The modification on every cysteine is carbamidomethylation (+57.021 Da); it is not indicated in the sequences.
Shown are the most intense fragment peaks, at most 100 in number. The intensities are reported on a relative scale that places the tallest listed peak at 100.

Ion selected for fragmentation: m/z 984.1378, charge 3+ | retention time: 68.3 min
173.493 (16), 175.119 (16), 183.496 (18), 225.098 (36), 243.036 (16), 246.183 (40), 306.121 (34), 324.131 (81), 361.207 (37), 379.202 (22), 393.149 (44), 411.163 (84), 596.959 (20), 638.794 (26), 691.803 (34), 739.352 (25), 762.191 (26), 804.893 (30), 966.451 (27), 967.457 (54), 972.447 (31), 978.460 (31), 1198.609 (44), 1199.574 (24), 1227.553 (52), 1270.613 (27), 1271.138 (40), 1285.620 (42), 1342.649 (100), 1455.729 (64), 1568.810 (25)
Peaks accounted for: [(225.098, "internal-HS"), (246.183, "y2"), (306.121, "b3-H2O"), (324.131, "b3"), (361.207, "y3"), (393.149, "b4-H2O"), (411.163, "b4"), (691.803, "b13++"), (739.352, "b14-H2O++"), (804.893, "b15++"), (978.460, "parent-NH3+++"), (1270.613, "y24++"), (1285.620, "y12"), (1342.649, "y13"), (1455.729, "y14"), (1568.810, "y15")]
Rank 1: EGHSPEGSTVTYHLLGPQEEGEGVVDVK 90%
PTMs: none; Precursor mass error: -2.6 ppm; Matched intensity: 63%; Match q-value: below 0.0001; Organism: Homo sapiens; Precursor neutral mass: 2949.392 Da; Order not fixed by the main ion series: E1-H3, P5-H13, P17-V25, V27-K28

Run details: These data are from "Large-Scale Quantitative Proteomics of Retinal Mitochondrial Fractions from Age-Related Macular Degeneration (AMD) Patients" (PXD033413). Biological source: Homo sapiens. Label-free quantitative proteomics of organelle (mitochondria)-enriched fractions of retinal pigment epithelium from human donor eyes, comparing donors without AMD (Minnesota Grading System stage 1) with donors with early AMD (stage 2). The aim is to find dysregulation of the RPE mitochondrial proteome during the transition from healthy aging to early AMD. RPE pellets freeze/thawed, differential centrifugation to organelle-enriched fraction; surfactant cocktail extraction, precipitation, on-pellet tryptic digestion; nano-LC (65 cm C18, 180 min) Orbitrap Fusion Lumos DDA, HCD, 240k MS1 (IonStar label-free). Recorded for this sample: material: retinal pigment epithelium, organelle-enriched fraction; clinical group: no AMD (Minnesota Grading System stage 1). Peptides were generated by digestion with trypsin. The spectra were recorded on Orbitrap Fusion Lumos.